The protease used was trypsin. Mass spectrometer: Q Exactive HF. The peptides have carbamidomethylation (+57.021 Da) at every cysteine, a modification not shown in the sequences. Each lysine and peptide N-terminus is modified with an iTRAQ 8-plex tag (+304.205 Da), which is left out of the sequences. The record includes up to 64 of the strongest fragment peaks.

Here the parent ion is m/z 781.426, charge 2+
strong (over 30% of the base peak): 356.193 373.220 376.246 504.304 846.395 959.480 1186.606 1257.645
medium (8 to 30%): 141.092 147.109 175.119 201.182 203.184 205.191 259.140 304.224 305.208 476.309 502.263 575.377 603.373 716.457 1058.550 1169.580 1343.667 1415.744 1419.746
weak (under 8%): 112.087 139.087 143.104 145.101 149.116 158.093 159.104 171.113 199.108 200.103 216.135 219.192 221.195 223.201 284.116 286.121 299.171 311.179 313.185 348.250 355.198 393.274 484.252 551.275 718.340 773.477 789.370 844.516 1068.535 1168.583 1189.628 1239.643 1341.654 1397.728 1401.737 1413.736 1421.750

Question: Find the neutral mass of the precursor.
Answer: By the relation M = (m/z − 1.00728) × 2, M is 1560.837 Da.

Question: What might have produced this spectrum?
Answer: AQVLGASEEPTR
Probability: 99%
Competing matches: n/a

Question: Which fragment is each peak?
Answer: immonium R-NH3 (112.087), y1-NH3 (158.093), int LG (171.113), y1 (175.119), int PT (199.108), y2-NH3 (259.140), a1 (348.250), y3-NH3 (356.193), y3 (373.220), b1 (376.246), a2 (476.309), y4-H2O (484.252), y4 (502.263), b2 (504.304), a3 (575.377), b3 (603.373), b4 (716.457), y6 (718.340), b5 (773.477), y7 (789.370), b6 (844.516), y8 (846.395), y9 (959.480), y10 (1058.550), y11-H2O (1168.583), y11-NH3 (1169.580), y11 (1186.606), b9 (1189.628)

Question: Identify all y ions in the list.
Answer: y1, y3, y4, y6, y7, y8, y9, y10 and y11.

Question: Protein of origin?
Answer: Basement membrane-specific heparan sulfate proteoglycan core protein (A0A8C2SDJ3), residues 940 to 951 (other genes whose proteins hold it: 1).

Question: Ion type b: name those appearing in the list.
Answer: b1, b2, b3, b4, b5, b6 and b9.